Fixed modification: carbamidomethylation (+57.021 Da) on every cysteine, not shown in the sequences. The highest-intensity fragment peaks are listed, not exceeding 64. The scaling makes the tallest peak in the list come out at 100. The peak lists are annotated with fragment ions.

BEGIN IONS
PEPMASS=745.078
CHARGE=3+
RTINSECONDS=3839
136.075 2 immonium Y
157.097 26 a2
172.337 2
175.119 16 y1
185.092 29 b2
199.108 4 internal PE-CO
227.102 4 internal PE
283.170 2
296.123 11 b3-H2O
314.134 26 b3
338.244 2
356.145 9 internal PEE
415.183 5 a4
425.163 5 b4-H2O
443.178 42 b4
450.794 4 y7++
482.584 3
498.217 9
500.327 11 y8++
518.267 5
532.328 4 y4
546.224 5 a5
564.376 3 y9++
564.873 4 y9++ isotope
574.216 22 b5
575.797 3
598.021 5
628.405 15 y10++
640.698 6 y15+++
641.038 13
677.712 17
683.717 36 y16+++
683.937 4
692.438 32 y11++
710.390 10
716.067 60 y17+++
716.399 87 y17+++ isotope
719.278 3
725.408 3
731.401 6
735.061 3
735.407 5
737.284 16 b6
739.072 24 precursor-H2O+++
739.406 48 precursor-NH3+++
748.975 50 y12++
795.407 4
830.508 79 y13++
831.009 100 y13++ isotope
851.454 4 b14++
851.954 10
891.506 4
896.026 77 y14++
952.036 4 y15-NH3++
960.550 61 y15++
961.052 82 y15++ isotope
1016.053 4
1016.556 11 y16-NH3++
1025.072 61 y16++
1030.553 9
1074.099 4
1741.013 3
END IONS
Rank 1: SPEEMYIQQKVRVLLMLR (prob. 99%)
PTMs: none; Explained intensity: 89%; Bonds covered: 13 of 17; Protein match: Beta-catenin-interacting protein 1 (CTNNBIP1, Q9NSA3); Residues: 10-27; Organism: Homo sapiens; Stretches of unproven order: R12-L14, L15-L17

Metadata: The origin of the sample is Homo sapiens. Digest: trypsin. Ions fragmented via HCD.